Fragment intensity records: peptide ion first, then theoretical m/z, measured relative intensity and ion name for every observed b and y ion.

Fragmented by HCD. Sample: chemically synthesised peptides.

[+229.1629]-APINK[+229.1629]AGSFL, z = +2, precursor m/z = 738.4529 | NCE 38
132.1019:3 y1
301.2073:100 b1
398.2601:6 b2
491.8261:15 b5(2+)
511.3441:9 b3
527.3447:14 b6(2+)
555.8554:12 b7(2+)
588.3529:11 y9(2+)
599.3714:21 b8(2+)
625.3871:9 b4
672.9056:19 b9(2+)
851.5188:9 y6
965.5618:15 y7
1078.6458:5 y8
1175.6986:57 y9

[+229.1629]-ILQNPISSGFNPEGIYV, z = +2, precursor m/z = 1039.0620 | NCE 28
281.1496:21 y2
343.2543:7 b1
394.2336:2 y3
451.2551:2 y4
456.3383:5 b2
584.3969:13 b3
677.3505:43 y6
698.4398:39 b4
791.3934:7 y7
795.4926:3 b5
908.5767:61 b6
995.6087:30 b7
1082.6407:14 b8
1139.6622:10 b9
1286.7306:33 b10
1400.7736:100 b11
1626.8689:4 b13
1683.8904:2 b14
1796.9744:2 b15

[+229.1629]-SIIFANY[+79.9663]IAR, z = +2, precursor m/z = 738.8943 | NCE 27
175.1190:100 y1
246.1561:25 y2
317.2022:79 b1
359.2401:7 y3
430.2863:99 b2
543.3704:92 b3
716.3127:12 y5
761.4759:28 b5
787.3499:38 y6
875.5188:11 b6
934.4183:58 y7
1047.5023:43 y8
1118.5485:19 b7
1160.5864:20 y9
1231.6326:12 b8
1302.6697:19 b9

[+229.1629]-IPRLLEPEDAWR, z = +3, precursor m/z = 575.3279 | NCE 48
175.1190:99 y1
298.7077:36 b3(2+)
343.2543:100 b1
355.2498:5 b4(2+)
361.1983:10 y2
387.1825:2 y6(2+)
411.7918:6 b5(2+)
432.2354:71 y3
440.3070:1 b2
476.3131:20 b6(2+)
524.8395:3 b7(2+)
547.2623:13 y4
589.3608:6 b8(2+)
596.4081:1 b3
646.8742:25 b9(2+)
676.3049:6 y5
691.3647:4 y11(2+)
773.3577:24 y6
902.4003:3 y7
1015.4843:3 y8
1128.5684:2 y9
1292.7412:2 b9

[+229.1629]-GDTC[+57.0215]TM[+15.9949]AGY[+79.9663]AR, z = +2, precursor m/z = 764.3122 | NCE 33
175.1190:49 y1
246.1561:5 y2
287.1917:7 b1
402.2186:100 b2
503.2663:15 b3
546.2072:16 y4
617.2443:26 y5
663.2969:16 b4
911.3800:13 b6
982.4171:13 b7
1039.4386:6 b8
1126.4058:31 y9
1282.4683:5 b9
1353.5054:12 b10

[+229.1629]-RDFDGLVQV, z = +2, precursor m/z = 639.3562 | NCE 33
118.0863:3 y1
246.1448:26 y2
345.2133:6 y3
382.2004:49 b4(2+)
386.2713:3 b1
410.7112:11 b5(2+)
467.2532:43 b6(2+)
501.2982:7 b2
515.3188:2 y5
516.7874:59 b7(2+)
580.8167:100 b8(2+)
630.3457:9 y6
648.3667:1 b3
763.3936:18 b4
820.4151:5 b5
933.4991:24 b6
1032.5675:29 b7
1160.6261:3 b8

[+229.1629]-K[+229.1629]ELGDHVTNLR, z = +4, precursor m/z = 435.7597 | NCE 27
175.1190:12 y1
288.2030:4 y2
294.2177:2 b1(2+)
301.6847:3 y5(2+)
358.7390:4 b2(2+)
370.2141:6 y6(2+)
380.2256:34 b6(3+)
402.2459:10 y3
413.2484:8 b7(3+)
427.7276:1 y7(2+)
443.7917:3 b4(2+)
446.9309:5 b8(3+)
484.9452:2 b9(3+)
501.3052:100 b5(2+)
503.2936:79 y4
512.7803:1 y9(2+)
522.6399:5 b10(3+)
569.8347:58 b6(2+)
602.3621:20 y5

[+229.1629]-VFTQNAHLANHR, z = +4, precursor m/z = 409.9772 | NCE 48
156.5926:3 y2(2+)
175.1190:53 y1
312.1779:10 y2
329.2386:100 b1
374.2041:1 y6(2+)
426.2208:5 y3
476.3070:17 b2
497.2579:17 y4
610.3420:14 y5
747.4009:2 y6